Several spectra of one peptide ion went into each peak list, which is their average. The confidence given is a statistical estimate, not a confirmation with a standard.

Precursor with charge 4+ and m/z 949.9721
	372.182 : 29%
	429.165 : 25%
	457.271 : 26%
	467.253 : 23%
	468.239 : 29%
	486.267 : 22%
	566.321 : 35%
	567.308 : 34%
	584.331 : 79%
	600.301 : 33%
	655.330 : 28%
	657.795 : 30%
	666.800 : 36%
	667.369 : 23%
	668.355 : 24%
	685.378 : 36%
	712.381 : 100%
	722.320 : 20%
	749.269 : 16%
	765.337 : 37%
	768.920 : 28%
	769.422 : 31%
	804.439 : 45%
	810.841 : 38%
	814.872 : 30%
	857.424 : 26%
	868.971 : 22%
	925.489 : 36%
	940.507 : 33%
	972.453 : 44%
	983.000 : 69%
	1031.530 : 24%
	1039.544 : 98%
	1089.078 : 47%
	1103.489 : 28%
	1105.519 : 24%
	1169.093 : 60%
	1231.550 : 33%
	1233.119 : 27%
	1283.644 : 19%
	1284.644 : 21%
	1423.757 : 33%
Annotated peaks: 600.301 [y5], 940.507 [y8 +NLL], 1423.757 [y12], 712.381 [y12^2], 768.920 [y13^2 +L], 804.439 [y14^2 +A], 925.489 [y16^2 +NQ], 983.000 [y17^2 +D], 1039.544 [y18^2 +I], 1089.078 [y19^2 +V], 1169.093 [y20^2 +C(cam)], 1233.119 [y21^2 +Q], 1283.644 [y22^2 +T], 372.182 [b4], 584.331 [b6 +IV], 685.378 [b7 +T], 857.424 [b9 +GD], 972.453 [b10 +D], 1103.489 [b11 +M], 1231.550 [b12 +Q], 467.253 [b5-H2O], 468.239 [b5-NH3], 566.321 [b6-H2O], 567.308 [b6-NH3], 667.369 [b7-H2O], 668.355 [b7-NH3], 429.165 [int DNQA], 769.422 [y13^2 13C]
Peptide: TVGNIVTGDDMQTQC(cam)VIDNQALPC(cam)LLNLLTTNHK
P(correct): 0.99
Mods: carbamidomethylation on C15 and carbamidomethylation on C24; Formula: C159H266N46O55S3; Theoretical neutral mass: 3795.8594 Da; Explained intensity: 75%; Order not shown by the fragments: T1-N4, I5-V6, G8-D9, N19-Q20, P23-L26, N27-L29, T30-K34

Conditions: Sample from Zea mays. MS2 fragmentation method: CID.